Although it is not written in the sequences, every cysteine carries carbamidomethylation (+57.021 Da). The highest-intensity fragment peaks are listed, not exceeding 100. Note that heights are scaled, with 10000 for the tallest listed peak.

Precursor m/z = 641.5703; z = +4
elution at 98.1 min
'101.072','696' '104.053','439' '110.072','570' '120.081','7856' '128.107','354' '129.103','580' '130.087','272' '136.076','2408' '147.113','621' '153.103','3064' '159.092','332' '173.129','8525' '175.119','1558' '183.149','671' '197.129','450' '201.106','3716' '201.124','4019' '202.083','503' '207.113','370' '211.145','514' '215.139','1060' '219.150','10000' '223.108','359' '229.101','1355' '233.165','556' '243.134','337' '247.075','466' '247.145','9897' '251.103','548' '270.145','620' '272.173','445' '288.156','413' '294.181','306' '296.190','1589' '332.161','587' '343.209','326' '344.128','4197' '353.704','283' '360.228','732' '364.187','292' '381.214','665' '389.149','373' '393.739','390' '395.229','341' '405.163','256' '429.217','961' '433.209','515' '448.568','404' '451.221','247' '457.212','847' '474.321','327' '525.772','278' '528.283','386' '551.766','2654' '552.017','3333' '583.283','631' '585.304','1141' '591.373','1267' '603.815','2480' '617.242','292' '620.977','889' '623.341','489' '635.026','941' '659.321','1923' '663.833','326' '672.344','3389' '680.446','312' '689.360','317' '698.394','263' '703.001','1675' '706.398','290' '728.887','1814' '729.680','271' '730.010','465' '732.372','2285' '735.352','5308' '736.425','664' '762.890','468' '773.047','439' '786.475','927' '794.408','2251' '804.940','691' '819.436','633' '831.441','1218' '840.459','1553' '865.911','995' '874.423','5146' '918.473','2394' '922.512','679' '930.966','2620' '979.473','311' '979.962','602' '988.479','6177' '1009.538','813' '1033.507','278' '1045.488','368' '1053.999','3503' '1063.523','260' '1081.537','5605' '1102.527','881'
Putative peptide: VFLPMDICMLHGVSQEDFLRR
Assignment confidence: 99%
Modifications: only the fixed ones; Calculated monoisotopic mass: 2562.2545 Da; Bond coverage: 14 of 20; Neutral mass: 2562.252 Da; Order not shown by the fragments: V1-F2, G12-V13, S14-E16, F18-R20
Identified fragments: 219.15 = a2, 247.15 = b2, 120.08 = F immonium, 988.48 = y16^2+, 735.35 = y18^3+, 874.42 = y14^2+, 344.13 = int. PMD, 201.11 = int. PM-CO, 1054.00 = y17^2+, 672.34 = y11^2+, 552.02 = y18^4+ 13C, 551.77 = y18^4+, 930.97 = y15^2+, 603.82 = y10^2+, 794.41 = y13^2+, 659.32 = y16^3+, 728.89 = y12^2+, 703.00 = y17^3+, 296.19 = y4^2+, 175.12 = y1, 229.10 = int. PM, 591.37 = y4, 865.91 = y14-NH3^2+, 620.98 = y15^3+, 1102.53 = y18^2+, 457.21 = int. LPMD, 360.23 = b3, 101.07 = Q immonium, 183.15 = int. LP-CO, 583.28 = y14^3+, 979.96 = y16-NH3^2+, 110.07 = H immonium, 211.15 = int. LP, 247.08 = int. MD, 104.05 = M immonium, 773.05 = y19^3+, 448.57 = y11^3+, 389.15 = int. DIC, 1045.49 = y17-NH3^2+, 663.83 = y11-NH3^2+, 979.47 = y16-H2O^2+, 617.24 = int. PMDIC, 706.40 = y5, 353.70 = y5^2+, 1033.51 = y8-NH3, 525.77 = y8^2+, 405.16 = int. ICM

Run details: The sample derives from Homo sapiens. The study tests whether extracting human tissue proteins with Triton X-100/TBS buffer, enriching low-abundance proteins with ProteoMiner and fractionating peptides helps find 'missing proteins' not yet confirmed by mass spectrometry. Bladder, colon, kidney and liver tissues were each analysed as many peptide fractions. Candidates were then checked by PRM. Recorded for this sample: material: bladder tissue; method: LC-MS/MS, Q Exactive HF. The protease used was trypsin. Frag. method: HCD.